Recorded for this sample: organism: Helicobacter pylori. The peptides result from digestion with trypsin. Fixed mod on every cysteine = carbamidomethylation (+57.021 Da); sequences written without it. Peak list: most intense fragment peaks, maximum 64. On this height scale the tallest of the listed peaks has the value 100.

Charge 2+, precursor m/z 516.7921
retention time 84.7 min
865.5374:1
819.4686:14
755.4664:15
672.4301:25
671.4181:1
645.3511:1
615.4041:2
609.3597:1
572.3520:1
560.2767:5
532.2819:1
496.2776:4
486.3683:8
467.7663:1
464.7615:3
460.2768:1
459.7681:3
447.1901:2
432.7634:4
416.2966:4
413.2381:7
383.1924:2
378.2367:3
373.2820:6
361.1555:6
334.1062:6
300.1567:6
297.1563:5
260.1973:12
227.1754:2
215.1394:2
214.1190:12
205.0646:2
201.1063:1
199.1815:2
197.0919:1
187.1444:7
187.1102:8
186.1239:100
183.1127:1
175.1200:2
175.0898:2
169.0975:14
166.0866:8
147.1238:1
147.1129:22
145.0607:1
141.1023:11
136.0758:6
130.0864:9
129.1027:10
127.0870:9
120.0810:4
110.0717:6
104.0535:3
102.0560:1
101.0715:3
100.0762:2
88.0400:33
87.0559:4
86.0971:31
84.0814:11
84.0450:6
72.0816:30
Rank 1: NVM(ox)GELLIK
P(correct): 99%
PTMs: oxidation on M3
Chemical formula: C45H81N11O14S
Mass error: +1.1 ppm
Share of listed intensity explained: 70%
Bond coverage: 8 of 8
Assigned peaks: 72.0816 = V immonium, 84.0450 = E-18 immonium, 84.0814 = K-17 immonium, 86.0971 = L/I immonium, 87.0559 = a1, 102.0560 = E immonium, 104.0535 = M immonium, 129.1027 = y1-18, 130.0864 = y1-17, 147.1129 = y1, 186.1239 = a2, 197.0919 = b2-17, 199.1815 = LL-28 internal, 205.0646 = M(ox)G internal, 214.1190 = b2, 227.1754 = LL internal, 260.1973 = y2, 297.1563 = b3-64, 300.1567 = GEL internal, 334.1062 = M(ox)GE internal, 361.1555 = b3, 373.2820 = y3, 413.2381 = GELL internal, 447.1901 = M(ox)GEL internal, 459.7681 = y8(2+), 486.3683 = y4, 615.4041 = y5, 672.4301 = y6, 755.4664 = y7-64, 819.4686 = y7